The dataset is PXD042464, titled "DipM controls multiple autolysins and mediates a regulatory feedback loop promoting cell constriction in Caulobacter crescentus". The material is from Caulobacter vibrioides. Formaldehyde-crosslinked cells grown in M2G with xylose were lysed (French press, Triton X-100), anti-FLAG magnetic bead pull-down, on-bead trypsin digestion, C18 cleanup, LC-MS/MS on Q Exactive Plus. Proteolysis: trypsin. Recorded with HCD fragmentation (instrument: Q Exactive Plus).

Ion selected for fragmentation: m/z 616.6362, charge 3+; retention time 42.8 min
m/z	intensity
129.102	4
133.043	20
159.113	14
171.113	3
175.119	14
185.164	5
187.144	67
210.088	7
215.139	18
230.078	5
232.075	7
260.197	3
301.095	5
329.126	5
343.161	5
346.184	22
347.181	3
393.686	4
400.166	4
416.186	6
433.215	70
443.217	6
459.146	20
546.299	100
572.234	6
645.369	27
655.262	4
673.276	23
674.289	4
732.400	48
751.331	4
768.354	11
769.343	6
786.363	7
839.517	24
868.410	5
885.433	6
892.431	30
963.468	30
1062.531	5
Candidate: TINDNDLVAC[Carbamidomethyl]SVLSGNR
Assignment confidence: 99%
PTMs: carbamidomethylation on C10
Chemical formula: C74H126N24O29S
Intensity explained: 85%
Bonds covered: 11 of 16
Protein: Aconitate hydratase (acnA, A0A0H3CE29)
Position in protein: 519-535
Taxon: Caulobacter vibrioides
Order not fixed by the main ion series: T1-I2, N3-D6, G15-N16
Fragment ions:
133.043: imm. C(cam)
171.113: internal VA
175.119: y1
187.144: a2
215.139: b2
230.078: internal ND
232.075: internal AC[Carbamidomethyl]
343.161: internal IND
346.184: y3
416.186: y4-NH3
433.215: y4
459.146: internal NDND
546.299: y5
645.369: y6
655.262: b6-H2O
673.276: b6
732.400: y7
768.354: b7-H2O
769.343: b7-NH3
786.363: b7
868.410: b8-NH3
885.433: b8
892.431: y8
963.468: y9
1062.531: y10